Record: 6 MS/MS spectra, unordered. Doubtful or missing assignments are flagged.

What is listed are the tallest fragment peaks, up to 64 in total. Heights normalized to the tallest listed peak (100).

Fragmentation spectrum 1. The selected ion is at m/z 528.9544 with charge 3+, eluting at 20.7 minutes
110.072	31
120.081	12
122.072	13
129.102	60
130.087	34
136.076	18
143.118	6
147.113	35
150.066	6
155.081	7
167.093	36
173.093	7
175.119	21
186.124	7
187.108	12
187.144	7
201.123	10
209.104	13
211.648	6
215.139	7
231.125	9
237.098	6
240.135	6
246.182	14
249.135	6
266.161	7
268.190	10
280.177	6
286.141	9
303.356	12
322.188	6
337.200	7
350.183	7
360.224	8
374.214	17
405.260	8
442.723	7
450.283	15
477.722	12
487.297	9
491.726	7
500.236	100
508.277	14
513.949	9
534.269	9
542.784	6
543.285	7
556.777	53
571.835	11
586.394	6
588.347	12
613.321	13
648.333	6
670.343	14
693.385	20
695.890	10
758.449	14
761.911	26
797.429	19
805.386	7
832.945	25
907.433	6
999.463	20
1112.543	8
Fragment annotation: 500.236 b(7)++, 129.102 y(1)-H2O+, 556.777 b(8)++, 167.093 a(1)+, 147.113 y(1)+, 130.087 y(1)-NH3+, 110.072 imm(H), 999.463 b(7)+, 136.076 imm(Y), 670.343 b(10)++, 246.182 y(2)+, 613.321 b(9)++, 695.890 y(11)++, 1112.543 b(8)+, 360.224 y(3)+, 442.723 b(6)++, 491.726 b(7)-NH3++, 280.177 a(2)+, 586.394 y(5)+
Proposed peptide: H[+57.0215]LREYQDLLNVK
Chance of being right: 0.30
Runners-up: [+57.0215]-HLREYQDLLNVK (0.20); HLREYQD[+57.0215]LLNVK (0.15); other (0.35)
Too few site-determining ions to place the modification firmly.
Observed mass: 1583.841 Da

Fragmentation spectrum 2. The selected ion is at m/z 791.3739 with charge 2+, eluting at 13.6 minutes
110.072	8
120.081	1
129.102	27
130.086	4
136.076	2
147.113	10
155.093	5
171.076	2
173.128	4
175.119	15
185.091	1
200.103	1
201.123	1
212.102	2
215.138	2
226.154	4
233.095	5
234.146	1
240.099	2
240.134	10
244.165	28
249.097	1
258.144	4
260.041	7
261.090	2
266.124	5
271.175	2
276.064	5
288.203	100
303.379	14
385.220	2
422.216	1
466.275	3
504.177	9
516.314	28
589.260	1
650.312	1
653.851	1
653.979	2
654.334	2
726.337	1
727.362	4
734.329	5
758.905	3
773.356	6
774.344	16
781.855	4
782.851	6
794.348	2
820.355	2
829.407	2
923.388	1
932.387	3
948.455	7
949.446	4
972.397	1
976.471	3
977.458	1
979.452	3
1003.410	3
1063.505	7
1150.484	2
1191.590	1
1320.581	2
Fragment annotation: 244.165 y(2)+, 129.102 y(1)-H2O+, 147.113 y(1)+, 1063.505 y(9)+, 233.095 a(2)+, 130.086 y(1)-NH3+, 781.855 p-H2O++, 226.154 y(2)-H2O+, 976.471 y(8)+, 261.090 b(2)+, 829.407 y(7)+, 120.081 imm(F), 1191.590 y(10)+, 726.337 y(12)++
Proposed peptide: EMEKSFDEQNVPK with an M+1 precursor
Chance of being right: 0.90
Runners-up: none found
PTMs: none; Intensity explained: 24%; Observed mass: 1580.733 Da (M+1 peak)

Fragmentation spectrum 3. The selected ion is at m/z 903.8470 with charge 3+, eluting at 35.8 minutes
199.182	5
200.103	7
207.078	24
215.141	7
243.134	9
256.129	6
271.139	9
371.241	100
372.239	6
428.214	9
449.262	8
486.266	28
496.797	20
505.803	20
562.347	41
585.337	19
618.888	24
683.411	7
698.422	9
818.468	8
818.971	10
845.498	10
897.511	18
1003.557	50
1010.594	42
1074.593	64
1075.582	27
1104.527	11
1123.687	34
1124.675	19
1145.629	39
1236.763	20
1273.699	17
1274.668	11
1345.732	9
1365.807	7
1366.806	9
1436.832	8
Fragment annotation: 371.241 y(3)+, 1074.593 y(10)+, 1003.557 y(9)+, 1010.594 b(10)+, 562.347 b(11)++, 1145.629 y(11)+, 1123.687 b(11)+, 486.266 y(4)+, 618.888 b(12)++, 505.803 b(10)++, 1236.763 b(12)+, 496.797 b(10)-H2O++, 585.337 y(5)+, 897.511 b(9)+, 1273.699 y(12)+, 845.498 y(7)+, 818.971 b(16)++ iso1, 243.134 int. LE, 1366.806 b(13)+ iso1, 271.139 int. AQA, 698.422 y(6)+, 1436.832 b(14)+, 449.262 b(9)++, 818.468 b(16)++, 215.141 int. LE-CO, 1365.807 b(13)+, 200.103 int. AQ, 683.411 b(13)++
Proposed peptide: [+42.0106]-GLLRATTAALLLEAQAATGFLVDPVR
Chance of being right: 0.55
Runners-up: other (0.45)
Observed mass: 2708.519 Da

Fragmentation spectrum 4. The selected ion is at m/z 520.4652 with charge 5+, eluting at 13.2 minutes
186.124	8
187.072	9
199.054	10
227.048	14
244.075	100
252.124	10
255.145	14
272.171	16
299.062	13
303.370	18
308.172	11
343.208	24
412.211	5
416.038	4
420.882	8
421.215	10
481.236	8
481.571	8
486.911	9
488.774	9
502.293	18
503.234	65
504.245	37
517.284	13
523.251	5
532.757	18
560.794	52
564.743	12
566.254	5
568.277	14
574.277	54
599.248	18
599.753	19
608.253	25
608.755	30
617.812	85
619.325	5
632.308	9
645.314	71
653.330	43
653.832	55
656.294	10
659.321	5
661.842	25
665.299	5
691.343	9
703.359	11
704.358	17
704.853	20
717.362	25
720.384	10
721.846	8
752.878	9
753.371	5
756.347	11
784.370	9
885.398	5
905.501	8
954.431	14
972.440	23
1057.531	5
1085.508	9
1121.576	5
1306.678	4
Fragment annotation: none
Proposed peptide: no confident match
Observed mass: 2597.290 Da

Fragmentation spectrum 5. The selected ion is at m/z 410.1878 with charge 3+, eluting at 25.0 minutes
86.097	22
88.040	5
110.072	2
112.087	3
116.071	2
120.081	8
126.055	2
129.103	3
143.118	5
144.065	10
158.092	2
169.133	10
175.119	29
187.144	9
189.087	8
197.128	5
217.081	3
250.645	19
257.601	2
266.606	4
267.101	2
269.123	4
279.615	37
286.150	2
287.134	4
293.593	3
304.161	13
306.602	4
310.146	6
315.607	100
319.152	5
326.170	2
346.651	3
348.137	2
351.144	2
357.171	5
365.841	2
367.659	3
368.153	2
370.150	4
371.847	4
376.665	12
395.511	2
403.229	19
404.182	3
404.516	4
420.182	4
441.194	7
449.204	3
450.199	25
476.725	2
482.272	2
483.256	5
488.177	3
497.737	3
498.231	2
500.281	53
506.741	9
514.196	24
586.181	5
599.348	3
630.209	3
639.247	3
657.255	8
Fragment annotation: 500.281 y(4)+, 175.119 y(1)+, 450.199 y(7)++, 86.097 imm(L/I), 250.645 y(4)++, 403.229 y(3)+, 304.161 y(2)+, 376.665 y(6)++, 169.133 int. VP-CO, 506.741 y(8)++, 120.081 imm(F), 189.087 a(2)+, 441.194 y(7)-H2O++, 88.040 a(1)+, 483.256 y(4)-NH3+, 197.128 int. VP, 371.847 y(9)+++, 287.134 y(2)-NH3+, 404.516 p-NH3+++, 367.659 y(6)-H2O++, 497.737 y(8)-H2O++, 217.081 b(2)+, 404.182 p-H2O+++, 599.348 y(5)+, 112.087 imm(R-NH3), 630.209 b(5)+, 286.150 y(2)-H2O+, 498.231 y(8)-NH3++, 368.153 y(6)-NH3++, 158.092 y(1)-NH3+, 326.170 int. PVE, 482.272 y(4)-H2O+
Proposed peptide: DTIFDVPVER, carrying a calcium ion in place of two protons (+37.947 Da) at an undetermined site
Chance of being right: 0.90
Runners-up: none found
Observed mass: 1227.542 Da

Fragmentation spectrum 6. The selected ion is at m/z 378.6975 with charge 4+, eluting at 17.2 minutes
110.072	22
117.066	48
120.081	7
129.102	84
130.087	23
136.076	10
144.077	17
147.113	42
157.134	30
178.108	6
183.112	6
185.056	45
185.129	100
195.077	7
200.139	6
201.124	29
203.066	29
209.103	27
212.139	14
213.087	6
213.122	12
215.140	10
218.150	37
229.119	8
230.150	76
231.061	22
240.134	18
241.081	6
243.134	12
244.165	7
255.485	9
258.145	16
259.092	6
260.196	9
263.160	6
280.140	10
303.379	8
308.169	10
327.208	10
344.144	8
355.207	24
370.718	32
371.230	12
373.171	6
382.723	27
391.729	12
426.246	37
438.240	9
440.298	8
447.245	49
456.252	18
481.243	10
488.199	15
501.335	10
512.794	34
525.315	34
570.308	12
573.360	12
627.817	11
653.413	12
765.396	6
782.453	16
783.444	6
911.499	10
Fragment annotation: 129.102 y(1)-H2O+, 230.150 a(2)+, 447.245 y(8)-H2O++, 117.066 a(1)+, 147.113 y(1)+, 218.150 y(2)+, 426.246 y(4)+, 512.794 y(9)++, 525.315 y(5)+, 201.124 y(2)-NH3+, 203.066 int. DD-CO, 382.723 y(7)-H2O++, 209.103 int. AH, 355.207 y(3)+, 130.087 y(1)-NH3+, 110.072 imm(H), 231.061 int. DD, 456.252 y(8)++, 240.134 b(2)-H2O+, 782.453 y(7)+, 258.145 b(2)+, 488.199 b(4)+, 391.729 y(7)++, 570.308 y(10)++, 653.413 y(6)+, 243.134 int. LE, 627.817 y(11)++, 215.140 int. LE-CO, 911.499 y(8)+, 280.140 int. AHA, 327.208 y(6)++, 344.144 int. IDD, 229.119 int. ID, 241.081 int. EE-H2O, 178.108 y(3)++, 373.171 b(3)+, 200.139 y(2)-H2O+, 263.160 y(5)++, 259.092 int. EE
Proposed peptide: [+57.0215]-SIDDLEEKVAHAK
Chance of being right: 0.65
Runners-up: other (0.35)
Observed mass: 1510.761 Da

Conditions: This one is from Homo sapiens. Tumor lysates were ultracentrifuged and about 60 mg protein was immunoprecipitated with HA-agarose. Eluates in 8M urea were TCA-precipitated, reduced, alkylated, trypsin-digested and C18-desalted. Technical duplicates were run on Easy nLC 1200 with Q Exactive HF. Sample details: material: cell-derived xenograft tumor; extract: HA-agarose immunoprecipitate, tryptic digest. Proteolysis was carried out with trypsin. Instrument: Q Exactive HF; fragmentation: HCD.